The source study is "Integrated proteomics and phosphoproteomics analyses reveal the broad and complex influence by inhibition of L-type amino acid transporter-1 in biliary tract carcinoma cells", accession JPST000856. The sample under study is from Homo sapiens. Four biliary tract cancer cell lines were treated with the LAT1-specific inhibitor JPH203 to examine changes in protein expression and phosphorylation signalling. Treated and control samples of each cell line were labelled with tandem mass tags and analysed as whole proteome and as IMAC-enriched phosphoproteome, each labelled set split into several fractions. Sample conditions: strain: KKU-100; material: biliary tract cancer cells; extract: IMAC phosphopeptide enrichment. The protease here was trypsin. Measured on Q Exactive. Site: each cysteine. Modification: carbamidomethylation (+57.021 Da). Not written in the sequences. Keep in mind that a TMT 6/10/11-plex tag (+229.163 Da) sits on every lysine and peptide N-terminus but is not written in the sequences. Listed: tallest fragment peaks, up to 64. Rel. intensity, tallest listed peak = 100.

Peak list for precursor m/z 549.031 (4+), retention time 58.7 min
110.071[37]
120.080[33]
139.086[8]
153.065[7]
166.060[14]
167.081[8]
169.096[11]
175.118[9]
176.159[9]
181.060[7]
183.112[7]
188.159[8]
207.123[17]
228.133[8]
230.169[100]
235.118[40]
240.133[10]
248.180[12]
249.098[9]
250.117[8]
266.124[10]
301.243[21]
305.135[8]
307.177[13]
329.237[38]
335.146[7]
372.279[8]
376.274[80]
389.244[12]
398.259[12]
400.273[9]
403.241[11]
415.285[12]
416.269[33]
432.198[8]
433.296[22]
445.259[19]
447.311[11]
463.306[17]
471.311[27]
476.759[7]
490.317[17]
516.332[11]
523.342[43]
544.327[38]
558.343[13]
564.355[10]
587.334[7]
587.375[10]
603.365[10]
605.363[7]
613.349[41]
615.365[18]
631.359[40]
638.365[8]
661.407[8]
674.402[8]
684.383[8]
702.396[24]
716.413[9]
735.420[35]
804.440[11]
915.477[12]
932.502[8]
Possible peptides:
* VSQSALNPHQS[Phospho]PDFK	very high
Modifications: phosphorylation on S11; Explained intensity: 62%; Source protein: Mitogen-activated protein kinase kinase kinase 20 (MAP3K20, Q9NYL2); Residues: 717-731; Organism: Homo sapiens; Measured neutral mass: 2192.095 Da; Residues whose order the peaks leave open: L6-S11
Explained peaks: 230.17 = cleaved tag; 376.27 = y1; 523.34 = y2; 613.35 = b4-H2O; 235.12 = int. PH; 631.36 = b4; 329.24 = b1; 544.33 = b3; 110.07 = H immonium; 735.42 = y4; 120.08 = F immonium; 416.27 = b2; 702.40 = b5; 301.24 = a1; 207.12 = int. PH-CO; 398.26 = b2-H2O; 516.33 = a3; 804.44 = y5-H3PO4; 266.12 = int. HQ; 603.37 = a4; 674.40 = a5; 638.37 = y3; 932.50 = y6-H3PO4; 228.13 = int. LN; 684.38 = b5-H2O